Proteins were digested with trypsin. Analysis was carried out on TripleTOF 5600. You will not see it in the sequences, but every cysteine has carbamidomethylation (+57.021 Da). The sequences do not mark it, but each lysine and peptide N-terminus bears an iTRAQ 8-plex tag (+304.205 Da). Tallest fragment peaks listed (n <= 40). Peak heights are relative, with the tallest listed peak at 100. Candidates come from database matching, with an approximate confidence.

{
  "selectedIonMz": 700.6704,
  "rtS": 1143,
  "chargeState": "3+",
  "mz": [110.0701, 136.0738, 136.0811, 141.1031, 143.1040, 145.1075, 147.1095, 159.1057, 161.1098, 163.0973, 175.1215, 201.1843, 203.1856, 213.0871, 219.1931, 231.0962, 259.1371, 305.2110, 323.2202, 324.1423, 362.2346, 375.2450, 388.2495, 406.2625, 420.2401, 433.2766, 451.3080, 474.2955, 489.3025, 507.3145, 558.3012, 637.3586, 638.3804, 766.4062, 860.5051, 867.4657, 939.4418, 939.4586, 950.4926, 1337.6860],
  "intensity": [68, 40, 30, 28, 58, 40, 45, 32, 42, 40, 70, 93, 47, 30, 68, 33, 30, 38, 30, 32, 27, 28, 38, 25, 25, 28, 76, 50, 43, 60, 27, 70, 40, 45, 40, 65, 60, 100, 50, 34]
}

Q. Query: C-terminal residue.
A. Arginine, written R.

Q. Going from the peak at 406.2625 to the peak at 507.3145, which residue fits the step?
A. Delta = 101.0520; match: threonine (T) (residue mass 101.0477).

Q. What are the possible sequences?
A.
1. TTSETDFM(ox)TEYVVTR 99%

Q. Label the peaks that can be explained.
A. 175.1215 is y1; 474.2955 is y4; 637.3586 is y5; 766.4062 is y6; 867.4657 is y7; 406.2625 is b1; 507.3145 is b2; 939.4586 is b6; 259.1371 is y2-NH3; 950.4926 is y8-CH4SO; 489.3025 is b2-H2O; 136.0738 is imm Y; 305.2110 is cleaved tag

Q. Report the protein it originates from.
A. mitogen-activated protein kinase (Ahy_B02g057374, A0A445ABY8), residues 543 to 557; it is shared, with other genes numbering 5.

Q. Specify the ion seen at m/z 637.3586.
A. The peak at m/z 637.3586 belongs to y5, i.e. the last 5 residues (YVVTR), charge 1+.